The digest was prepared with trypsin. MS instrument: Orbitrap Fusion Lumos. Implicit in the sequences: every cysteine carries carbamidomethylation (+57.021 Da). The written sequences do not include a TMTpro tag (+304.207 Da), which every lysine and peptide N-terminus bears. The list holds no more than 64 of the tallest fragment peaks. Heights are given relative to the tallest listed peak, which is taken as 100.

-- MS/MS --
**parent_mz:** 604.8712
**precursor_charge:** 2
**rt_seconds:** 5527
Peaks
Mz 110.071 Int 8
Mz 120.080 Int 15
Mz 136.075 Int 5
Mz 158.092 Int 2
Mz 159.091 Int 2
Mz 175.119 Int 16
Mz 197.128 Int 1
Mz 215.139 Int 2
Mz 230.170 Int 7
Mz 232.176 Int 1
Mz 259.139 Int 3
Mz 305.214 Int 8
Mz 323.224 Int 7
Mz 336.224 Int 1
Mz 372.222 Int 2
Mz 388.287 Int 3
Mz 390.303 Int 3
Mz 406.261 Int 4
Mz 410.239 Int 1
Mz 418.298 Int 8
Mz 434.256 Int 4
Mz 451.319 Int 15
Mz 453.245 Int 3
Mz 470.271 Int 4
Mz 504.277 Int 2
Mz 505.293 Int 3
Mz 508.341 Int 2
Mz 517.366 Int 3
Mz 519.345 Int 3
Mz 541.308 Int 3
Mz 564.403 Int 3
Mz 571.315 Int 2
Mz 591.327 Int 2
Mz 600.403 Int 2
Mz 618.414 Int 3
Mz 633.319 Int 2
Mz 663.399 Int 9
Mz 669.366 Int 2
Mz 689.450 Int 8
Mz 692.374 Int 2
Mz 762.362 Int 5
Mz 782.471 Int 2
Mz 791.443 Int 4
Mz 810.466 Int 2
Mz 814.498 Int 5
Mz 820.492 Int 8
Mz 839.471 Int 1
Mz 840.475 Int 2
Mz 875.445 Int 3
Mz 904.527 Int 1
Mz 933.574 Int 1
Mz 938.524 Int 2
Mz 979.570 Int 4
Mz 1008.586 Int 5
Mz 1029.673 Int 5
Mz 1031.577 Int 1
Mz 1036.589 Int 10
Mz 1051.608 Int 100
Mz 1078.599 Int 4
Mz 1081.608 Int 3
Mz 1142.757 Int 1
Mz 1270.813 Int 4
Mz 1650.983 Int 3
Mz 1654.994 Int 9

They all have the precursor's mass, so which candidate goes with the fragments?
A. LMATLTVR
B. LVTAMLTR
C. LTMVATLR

Candidate B, LVTAMLTR. The b and y ion matches total 3 for A, 10 for B and 5 for C.

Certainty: very strong, 99%
Peak assignments: 158.092 (y1-NH3) | 175.119 (y1) | 259.139 (y2-NH3) | 305.214 (intact tag) | 372.222 (y3-NH3) | 390.303 (a1) | 418.298 (b1) | 517.366 (b2) | 591.327 (y5) | 600.403 (b3-H2O) | 618.414 (b3) | 689.450 (b4) | 692.374 (y6) | 791.443 (y7) | 820.492 (b5) | 933.574 (b6)
Likely interfering peptide: RLATLLGLQAPPTR [z=3] - 470.271 (y4) | 541.308 (y5) | 669.366 (y6) | 839.471 (y8) | 1029.673 (b7) | 1142.757 (b8) | 1270.813 (b9)